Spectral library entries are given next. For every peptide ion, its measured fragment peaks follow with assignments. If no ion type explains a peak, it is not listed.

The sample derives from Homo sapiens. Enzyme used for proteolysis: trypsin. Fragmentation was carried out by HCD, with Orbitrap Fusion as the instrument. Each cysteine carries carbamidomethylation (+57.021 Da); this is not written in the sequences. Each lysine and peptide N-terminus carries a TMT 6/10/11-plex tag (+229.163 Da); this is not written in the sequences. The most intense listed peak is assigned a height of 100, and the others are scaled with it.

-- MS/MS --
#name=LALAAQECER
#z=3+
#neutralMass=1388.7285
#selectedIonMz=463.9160
527.3738 <100.00>[b3+] 414.2905 <99.07>[b2+] 230.1697 <74.14>[intact tag] 598.4114 <70.84>[b4+] 175.1187 <44.35>[y1+]
343.2536 <37.54>[b1+] 593.2319 <34.75>[y4+] 704.2675 <27.78>[y5-NH3+] 721.2932 <18.52>[y5+] 499.3784 <13.92>[a3+]
792.3301 <13.30>[y6+] 158.0918 <13.01>[y1-NH3+] 669.4461 <11.41>[b5+] 304.1608 <11.22>[y2+] 386.3000 <10.51>[a2+]
315.2592 <9.83>[a1+] 133.0426 <9.36>[C(cam) immonium] 290.0808 <8.24>[internal EC]
Match probability: 99%

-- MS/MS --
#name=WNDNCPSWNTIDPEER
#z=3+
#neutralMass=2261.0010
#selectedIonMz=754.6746
530.2554 <100.00>[y4+] 159.0915 <56.45>[W immonium] 645.3151 <32.76>[b3+] 759.3624 <27.22>[b4+] 304.1614 <23.44>[y2+]
891.3967 <21.72>[a5+] 175.1188 <21.46>[y1+] 919.3930 <20.97>[b5+] 230.1700 <20.14>[intact tag] 133.0429 <16.33>[C(cam) immonium]
973.4588 <13.24>[y8+] 416.2494 <10.38>[b1+] 513.2300 <9.63>[y4-NH3+] 859.4178 <9.26>[y7+] 1103.4775 <8.03>[b7+]
1085.4575 <7.93>[b7-H2O+] 758.3644 <7.75>[y6+] 956.4364 <6.41>[y8-NH3+] 185.0915 <5.99>[internal PS] 157.0963 <5.54>[internal PS-CO]
227.1014 <4.71>[internal PE] 1075.4802 <4.67>[a7+] 216.0978 <4.48>[internal NT] 1159.5375 <4.16>[y9+] 628.2599 <3.59>[y5-NH3+]
1343.6235 <3.34>[y11+] 158.0922 <3.30>[y1-NH3+] 955.4446 <3.24>[y8-H2O+]
Match probability: 99%

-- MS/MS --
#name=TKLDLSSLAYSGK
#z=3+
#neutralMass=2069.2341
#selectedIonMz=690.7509
230.1696 <100.00>[intact tag] 458.7959 <74.65>[b4++] 602.3696 <51.13>[b7++] 683.3912 <47.22>[y4+] 520.3284 <46.45>[y3+]
754.4283 <34.56>[y5+] 558.8536 <26.74>[b6++] 136.0754 <25.90>[Y immonium] 376.2745 <25.60>[y1+] 433.2960 <25.29>[y2+]
694.4280 <23.81>[b9++] 593.3635 <23.15>[b7-H2O++] 658.9114 <21.21>[b8++] 916.5931 <11.61>[b4+] 1154.6583 <10.29>[y9+]
649.9053 <9.82>[b8-H2O++] 515.3395 <8.80>[b5++]
Match probability: 99%

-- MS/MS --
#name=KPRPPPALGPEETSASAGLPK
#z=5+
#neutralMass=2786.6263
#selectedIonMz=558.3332
473.3282 <100.00>[y2+] 686.9435 <37.35>[b9++] 533.6642 <29.93>[b11+++] 376.2751 <29.79>[y1+] 230.1699 <28.39>[intact tag]
458.2986 <27.49>[b9+++] 576.6765 <27.27>[b12+++] 237.1676 <24.80>[y2++] 799.9900 <17.83>[b11++] 658.4330 <16.56>[b8++]
864.5151 <16.53>[b12++] 643.4360 <11.48>[y4+] 601.8913 <7.79>[b7++] 159.0766 <7.59>[internal SA] 949.5471 <5.56>[b14-H2O++]
610.3549 <5.46>[b13+++] 216.0971 <5.07>[internal SAG] 227.1028 <4.98>[internal PE] 439.2929 <4.39>[b8+++] 915.0324 <4.24>[b13++]
906.0363 <3.81>[b13-H2O++] 958.5422 <3.69>[b14++]
Match probability: 99%

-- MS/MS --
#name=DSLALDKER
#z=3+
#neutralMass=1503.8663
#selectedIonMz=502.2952
331.2128 <100.00>[y3++] 175.1184 <80.95>[y1+] 230.1696 <56.84>[intact tag] 616.3471 <44.10>[b4+] 545.3101 <43.79>[b3+]
665.8791 <37.51>[b8++] 580.8432 <36.70>[y8++] 844.4542 <35.99>[b6+] 432.2284 <27.66>[b2+] 345.1953 <26.65>[b1+]
601.3642 <15.63>[b7++] 158.0921 <13.61>[y1-NH3+] 759.4211 <12.28>[y4-NH3+] 496.2915 <10.33>[precursor-H2O+++] 388.7284 <10.28>[y4++]
537.3275 <10.00>[y7++] 729.4307 <9.56>[b5+] 487.3032 <9.26>[internal KE] 517.3141 <8.94>[a3+] 473.2899 <7.92>[internal DK]
380.2100 <7.20>[y4-NH3++]
Match probability: 99%

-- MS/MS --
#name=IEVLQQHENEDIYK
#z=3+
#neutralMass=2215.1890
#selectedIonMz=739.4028
571.3630 <100.00>[b3+] 684.4473 <93.99>[b4+] 539.3350 <91.36>[y2+] 940.5659 <86.77>[b6+] 812.5067 <81.69>[b5+]
230.1694 <66.94>[intact tag] 472.2951 <60.11>[b2+] 376.2748 <55.96>[y1+] 652.4251 <53.22>[y3+] 1010.5322 <40.50>[y6+]
767.4473 <38.99>[y4+] 1139.5802 <28.05>[y7+] 896.4908 <25.15>[y5+] 603.8404 <21.88>[b8++] 782.8921 <21.24>[b11++]
343.2538 <20.46>[b1+] 249.0980 <19.41>[internal HE-H2O] 774.3784 <17.02>[b11-NH3++] 267.1079 <15.06>[internal HE] 1276.6345 <11.39>[y8+]
242.1495 <10.61>[internal LQ] 315.2562 <9.98>[a1+] 660.8541 <9.92>[b9++] 239.1138 <9.80>[internal HE-CO] 543.3679 <9.62>[a3+]
878.4787 <9.34>[y5-H2O+]
Match probability: 99%